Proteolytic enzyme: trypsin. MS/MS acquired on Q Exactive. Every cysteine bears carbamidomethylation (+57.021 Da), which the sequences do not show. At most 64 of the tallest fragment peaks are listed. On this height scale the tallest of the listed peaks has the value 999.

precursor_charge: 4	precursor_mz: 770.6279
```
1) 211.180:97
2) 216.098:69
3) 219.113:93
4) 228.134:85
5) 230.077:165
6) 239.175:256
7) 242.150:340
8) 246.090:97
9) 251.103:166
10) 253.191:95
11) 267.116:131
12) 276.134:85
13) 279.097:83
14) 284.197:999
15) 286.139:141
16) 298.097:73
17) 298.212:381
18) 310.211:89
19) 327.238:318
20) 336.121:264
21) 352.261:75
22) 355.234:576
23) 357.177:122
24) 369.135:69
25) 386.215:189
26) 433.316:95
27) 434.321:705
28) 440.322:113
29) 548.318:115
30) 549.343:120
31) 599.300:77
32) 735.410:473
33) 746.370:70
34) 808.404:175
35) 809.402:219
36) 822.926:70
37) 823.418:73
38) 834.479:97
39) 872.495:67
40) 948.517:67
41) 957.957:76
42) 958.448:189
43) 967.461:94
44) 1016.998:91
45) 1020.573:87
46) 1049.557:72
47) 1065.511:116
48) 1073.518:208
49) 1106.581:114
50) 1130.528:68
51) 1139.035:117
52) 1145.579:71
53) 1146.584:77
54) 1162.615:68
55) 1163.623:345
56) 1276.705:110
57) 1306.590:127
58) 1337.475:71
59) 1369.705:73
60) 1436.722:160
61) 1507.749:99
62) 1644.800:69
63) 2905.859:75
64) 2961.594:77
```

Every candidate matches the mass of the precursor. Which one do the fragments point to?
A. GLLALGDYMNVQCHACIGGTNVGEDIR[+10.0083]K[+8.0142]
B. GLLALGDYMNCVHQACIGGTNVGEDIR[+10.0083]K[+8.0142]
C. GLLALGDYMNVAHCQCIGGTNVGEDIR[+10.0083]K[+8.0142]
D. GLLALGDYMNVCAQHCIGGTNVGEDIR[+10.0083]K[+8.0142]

A
In terms of matched b and y ions, the counts are 18 for A, 16 for B, 15 for C and 15 for D.

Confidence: 99%
Peak assignments: 284.20 b3, 434.32 y3, 355.23 b4, 735.41 y6, 298.21 internal LLA, 1163.62 y11, 242.15 internal ALG, 327.24 a4, 336.12 internal GDY, 1073.52 y19 2+, 958.45 y17-NH3 2+, 251.10 internal DY-CO, 1436.72 y13, 286.14 internal LGD, 1306.59 y23 2+, 357.18 internal ALGD, 549.34 y4, 1139.04 y20 2+, 1106.58 y10, 1276.71 y12, 1507.75 y14, 834.48 y7, 246.09 internal MN, 228.13 internal VQ, 279.10 internal DY, 1146.58 y11-NH3, 957.96 y17-H2O 2+, 298.10 internal CH, 1049.56 y9, 822.93 y15 2+, 369.14 internal CHA, 1644.80 y15, 216.10 internal TN, 1130.53 y20-NH3 2+, 948.52 y8